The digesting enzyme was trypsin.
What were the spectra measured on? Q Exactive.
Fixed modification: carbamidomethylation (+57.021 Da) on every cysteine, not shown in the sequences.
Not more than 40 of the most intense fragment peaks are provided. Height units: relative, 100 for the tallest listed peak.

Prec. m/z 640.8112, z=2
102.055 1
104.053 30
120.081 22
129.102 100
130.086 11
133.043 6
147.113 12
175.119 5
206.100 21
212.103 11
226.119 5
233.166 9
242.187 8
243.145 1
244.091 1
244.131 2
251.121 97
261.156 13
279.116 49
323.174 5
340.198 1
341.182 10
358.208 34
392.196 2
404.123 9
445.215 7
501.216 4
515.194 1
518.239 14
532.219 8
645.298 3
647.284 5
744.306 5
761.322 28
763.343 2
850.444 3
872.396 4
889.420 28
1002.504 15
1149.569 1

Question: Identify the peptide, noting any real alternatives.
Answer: MFIKNECPNK (prob. 99%)

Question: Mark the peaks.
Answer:
  129.102 y1-H2O
  251.121 a2
  279.116 b2
  358.208 y3
  104.053 M immonium
  761.322 y6
  889.420 y7
  120.081 F immonium
  1002.504 y8
  518.239 y4
  261.156 y2
  147.113 y1
  130.086 y1-NH3
  212.103 PN internal
  341.182 y3-NH3
  404.123 NEC internal
  532.219 KNEC internal
  242.187 IK internal
  445.215 y7 2+
  133.043 C(cam) immonium
  744.306 y6-NH3
  647.284 y5
  872.396 y7-NH3
  501.216 y4-NH3
  392.196 b3
  244.131 y2-NH3
  340.198 y3-H2O
  102.055 E immonium
  244.091 NE internal
  243.145 y2-H2O
  1149.569 y9

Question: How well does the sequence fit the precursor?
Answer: The mass error is +2.0 ppm, as the calculated m/z is 640.8099.

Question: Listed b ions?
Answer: b2 and b3.